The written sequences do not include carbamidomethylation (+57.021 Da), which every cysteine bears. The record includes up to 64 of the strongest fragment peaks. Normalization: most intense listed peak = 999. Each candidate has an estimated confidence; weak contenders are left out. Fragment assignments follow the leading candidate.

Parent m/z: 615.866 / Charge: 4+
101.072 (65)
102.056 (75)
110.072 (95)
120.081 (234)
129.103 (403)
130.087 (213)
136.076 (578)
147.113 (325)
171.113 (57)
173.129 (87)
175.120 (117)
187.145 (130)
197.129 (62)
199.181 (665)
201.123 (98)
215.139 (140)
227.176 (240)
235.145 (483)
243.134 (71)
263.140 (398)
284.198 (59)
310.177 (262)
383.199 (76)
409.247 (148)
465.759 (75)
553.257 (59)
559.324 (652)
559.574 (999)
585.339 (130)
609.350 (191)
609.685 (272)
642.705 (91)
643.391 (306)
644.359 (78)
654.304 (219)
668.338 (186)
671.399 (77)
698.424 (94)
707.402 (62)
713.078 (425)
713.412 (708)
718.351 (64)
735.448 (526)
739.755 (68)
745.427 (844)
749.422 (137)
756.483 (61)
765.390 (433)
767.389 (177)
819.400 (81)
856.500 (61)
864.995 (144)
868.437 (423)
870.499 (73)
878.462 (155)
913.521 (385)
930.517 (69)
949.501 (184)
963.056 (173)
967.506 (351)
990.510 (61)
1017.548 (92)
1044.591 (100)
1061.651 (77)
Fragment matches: {"147.113": "y1", "310.177": "y2", "409.247": "y3", "671.399": "y11++", "735.448": "y12++", "713.078": "y18+++", "745.427": "y19+++", "559.324": "y19++++", "227.176": "b2", "129.103": "y1-H2O", "130.087": "y1-NH3", "199.181": "a2", "668.338": "internal PTRPTD", "101.072": "Q immonium", "136.076": "Y immonium", "559.574": "y19++++ M+1", "713.412": "y18+++ M+1"}
What it could be:
1) ILPPTRPTDKPLRLPLQDVYK (good)
Molecular formula: C114H190N30O30 | Stretches of unproven order: P4-D9, P11-D18

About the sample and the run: The sample analysed here came from Homo sapiens. Peptide fragmentation: HCD.